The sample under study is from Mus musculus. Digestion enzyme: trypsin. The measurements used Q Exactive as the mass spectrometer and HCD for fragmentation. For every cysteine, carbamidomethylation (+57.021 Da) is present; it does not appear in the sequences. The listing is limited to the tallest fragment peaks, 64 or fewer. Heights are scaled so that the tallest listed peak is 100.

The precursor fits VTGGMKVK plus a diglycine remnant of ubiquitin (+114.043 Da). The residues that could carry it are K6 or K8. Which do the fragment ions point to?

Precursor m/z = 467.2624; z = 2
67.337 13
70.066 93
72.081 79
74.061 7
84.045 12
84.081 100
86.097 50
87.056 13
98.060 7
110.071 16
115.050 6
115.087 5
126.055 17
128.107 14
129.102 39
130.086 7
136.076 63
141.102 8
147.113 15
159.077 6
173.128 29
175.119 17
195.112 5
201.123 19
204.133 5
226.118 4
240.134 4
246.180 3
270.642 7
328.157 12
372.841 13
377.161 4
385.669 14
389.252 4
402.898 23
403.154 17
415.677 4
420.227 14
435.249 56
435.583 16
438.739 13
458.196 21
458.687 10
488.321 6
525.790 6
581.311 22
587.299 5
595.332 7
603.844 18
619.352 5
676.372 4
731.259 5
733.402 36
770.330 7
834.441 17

Supporting ion data: y1 at 147.113 and y2 at 246.180. Fit: K6, not K8. The peptide is VTGGMK[GG]VK, with the modification on K6.

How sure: almost certain, 99%
Peak annotations: 72.08 [immonium V], 74.06 [immonium T], 84.08 [immonium K-NH3], 129.10 [y1-H2O], 130.09 [y1-NH3], 147.11 [y1], 173.13 [a2], 201.12 [b2], 240.13 [b3-H2O], 246.18 [y2], 488.32 [y3], 619.35 [y4], 676.37 [y5], 733.40 [y6], 834.44 [y7]